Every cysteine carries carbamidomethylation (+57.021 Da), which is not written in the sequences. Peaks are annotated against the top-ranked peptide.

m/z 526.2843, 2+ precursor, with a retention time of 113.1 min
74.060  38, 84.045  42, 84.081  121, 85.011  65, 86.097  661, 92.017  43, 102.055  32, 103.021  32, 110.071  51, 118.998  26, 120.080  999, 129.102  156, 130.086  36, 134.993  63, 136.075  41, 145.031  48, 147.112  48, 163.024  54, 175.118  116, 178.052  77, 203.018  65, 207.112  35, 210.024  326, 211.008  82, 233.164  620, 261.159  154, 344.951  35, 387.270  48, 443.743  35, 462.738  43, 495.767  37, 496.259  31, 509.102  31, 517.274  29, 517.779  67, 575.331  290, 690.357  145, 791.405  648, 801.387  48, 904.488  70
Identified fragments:
T immonium 74.060
L/I immonium 86.097
F immonium 120.080
y1 175.118
a2 233.164
b2 261.159
y3 387.270
y8-H2O^2 443.743
parent-H2O^2 517.274
y5 575.331
y6 690.357
y7 791.405
y8 904.488
Best candidate: FLTDGMLVR
Estimated confidence: 99%
Modifications: none | Molecular formula: C47H78N12O13S | Backbone bonds with an ion: 6 of 8 | Measured neutral mass: 1050.554 Da

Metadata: The study's record names Homo sapiens and Mus musculus. Proteins were cut into peptides with trypsin. The spectra were recorded on Q Exactive.